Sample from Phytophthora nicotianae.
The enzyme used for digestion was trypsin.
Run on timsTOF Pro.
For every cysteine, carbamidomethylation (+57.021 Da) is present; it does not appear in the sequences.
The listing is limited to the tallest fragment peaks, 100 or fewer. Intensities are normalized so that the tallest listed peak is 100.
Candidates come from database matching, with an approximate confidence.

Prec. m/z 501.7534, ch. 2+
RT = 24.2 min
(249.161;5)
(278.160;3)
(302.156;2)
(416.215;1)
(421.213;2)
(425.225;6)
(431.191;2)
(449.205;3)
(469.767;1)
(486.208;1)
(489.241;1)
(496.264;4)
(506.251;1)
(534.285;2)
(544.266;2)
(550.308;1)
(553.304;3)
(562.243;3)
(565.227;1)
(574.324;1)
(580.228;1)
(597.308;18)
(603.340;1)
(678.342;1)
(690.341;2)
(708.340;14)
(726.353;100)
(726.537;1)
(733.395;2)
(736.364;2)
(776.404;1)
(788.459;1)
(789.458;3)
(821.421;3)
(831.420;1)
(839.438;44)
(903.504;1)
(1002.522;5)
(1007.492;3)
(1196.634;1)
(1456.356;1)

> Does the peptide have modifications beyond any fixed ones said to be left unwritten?
No reportable modification.

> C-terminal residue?
Lysine [K].

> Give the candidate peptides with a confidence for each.
YLETAFMK
Reliability: firm
Alternative assignments: nothing close

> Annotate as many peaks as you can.
249.161 is a2; 425.225 is y3; 449.205 is internal ETAF; 489.241 is b4-H2O; 496.264 is y4; 597.308 is y5; 708.340 is y6-H2O; 726.353 is y6; 821.421 is y7-H2O; 839.438 is y7

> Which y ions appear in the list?
y3, y4, y5, y6 and y7.

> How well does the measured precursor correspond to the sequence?
Referenced to the computed m/z of 501.7519, the error is +3.0 ppm.

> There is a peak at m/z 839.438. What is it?
The ion y7 accounts for m/z 839.438: the last 7 residues (LETAFMK), charge 1+.

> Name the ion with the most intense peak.
The signal at m/z 726.353 is annotated y6: the last 6 residues (ETAFMK), charge 1+.